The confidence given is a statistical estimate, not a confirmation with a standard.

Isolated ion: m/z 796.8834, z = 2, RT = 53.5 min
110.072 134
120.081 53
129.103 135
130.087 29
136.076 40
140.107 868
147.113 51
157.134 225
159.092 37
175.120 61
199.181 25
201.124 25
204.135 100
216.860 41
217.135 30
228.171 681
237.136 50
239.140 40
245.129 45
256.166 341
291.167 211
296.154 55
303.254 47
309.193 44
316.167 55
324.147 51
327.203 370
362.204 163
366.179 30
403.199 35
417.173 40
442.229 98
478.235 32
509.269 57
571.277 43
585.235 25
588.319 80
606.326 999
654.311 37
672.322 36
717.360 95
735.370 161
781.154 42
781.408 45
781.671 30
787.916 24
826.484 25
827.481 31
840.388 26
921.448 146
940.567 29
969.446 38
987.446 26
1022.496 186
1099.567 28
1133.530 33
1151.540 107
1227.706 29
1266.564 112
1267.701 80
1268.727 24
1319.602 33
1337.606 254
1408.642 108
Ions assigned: 147.113 -> y1 +K | 204.135 -> y2 +G | 291.167 -> y3 +S | 362.204 -> y4 +A | 509.269 -> y5 +F | 606.326 -> y6 +P | 735.370 -> y7 +E | 921.448 -> y8 +W | 1022.496 -> y9 +T | 1151.540 -> y10 +E | 1266.564 -> y11 +D | 1337.606 -> y12 +A | 1408.642 -> y13 +A | 256.166 -> b2 +K[Propionyl]A | 327.203 -> b3 +A | 442.229 -> b4 +D | 571.277 -> b5 +E | 672.322 -> b6 +T | 987.446 -> b8 +WE | 129.103 -> y1-H2O | 130.087 -> y1-NH3 | 588.319 -> y6-H2O | 717.360 -> y7-H2O | 1133.530 -> y10-H2O | 1319.602 -> y12-H2O | 239.140 -> b2-NH3 | 309.193 -> b3-H2O | 654.311 -> b6-H2O | 840.388 -> b7-H2O | 157.134 -> a1 | 228.171 -> a2 | 217.135 -> int(PF-CO) | 245.129 -> int(PF) | 316.167 -> int(PFA) | 403.199 -> int(PFAS) | 120.081 -> immonium F | 159.092 -> immonium W
Match: K[Propionyl]AADETWEPFASGK (high, 85%)
Molecular formula: C72H105N17O24 | Precursor error: +0.3 ppm | Share of listed intensity explained: 73% | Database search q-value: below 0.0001 | Observed mass: 1591.752 Da | Stretches of unproven order: none

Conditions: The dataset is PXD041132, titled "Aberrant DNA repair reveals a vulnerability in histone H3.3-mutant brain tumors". The origin of the sample is Homo sapiens. Recorded for this sample: strain: U2OS; material: cells (histone gel bands from total extract). The peptides come from proteins digested with trypsin. Spectra from Q Exactive HF, fragmentation method HCD.